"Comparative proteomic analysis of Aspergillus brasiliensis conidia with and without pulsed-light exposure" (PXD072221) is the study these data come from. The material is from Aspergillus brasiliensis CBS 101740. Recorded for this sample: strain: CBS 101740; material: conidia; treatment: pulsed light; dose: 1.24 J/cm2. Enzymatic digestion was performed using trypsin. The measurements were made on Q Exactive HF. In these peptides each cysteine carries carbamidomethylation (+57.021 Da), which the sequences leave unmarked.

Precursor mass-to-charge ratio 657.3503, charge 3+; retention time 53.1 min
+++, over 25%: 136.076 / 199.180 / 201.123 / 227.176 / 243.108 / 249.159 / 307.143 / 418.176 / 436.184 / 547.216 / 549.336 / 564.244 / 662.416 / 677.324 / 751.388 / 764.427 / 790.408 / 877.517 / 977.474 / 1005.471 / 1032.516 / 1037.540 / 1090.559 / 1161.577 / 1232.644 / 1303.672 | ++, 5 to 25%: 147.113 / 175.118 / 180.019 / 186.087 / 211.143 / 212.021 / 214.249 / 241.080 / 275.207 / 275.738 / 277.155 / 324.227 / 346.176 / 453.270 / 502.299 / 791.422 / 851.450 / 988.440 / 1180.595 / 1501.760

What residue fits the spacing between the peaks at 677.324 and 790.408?
Taking the difference yields 113.084, in agreement with leucine or isoleucine (L/I), residue mass 113.084.

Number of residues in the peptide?
Number of residues: 17.

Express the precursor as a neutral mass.
(m/z − 1.00728) × 3 = 1969.029 Da.

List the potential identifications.
  EVKPLIEEGGQILQECK (confidence 99%)

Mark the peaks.
677.324  y5
307.143  y2
790.408  y6
564.244  y4
1161.577  y10
662.416  b6-H2O
547.216  y4-NH3
436.184  y3
201.123  a2
418.176  y3-H2O
1032.516  y9
549.336  b5-H2O
243.108  internal GGQ
147.113  y1
453.270  internal PLIE
324.227  internal PLI
Apparently also in the isolation window: LYCIYVAVGQK, charge 2, m/z 657.35; its peaks: b2 277.155, y5 502.299, y7 764.427, y8 877.517, y9 1037.540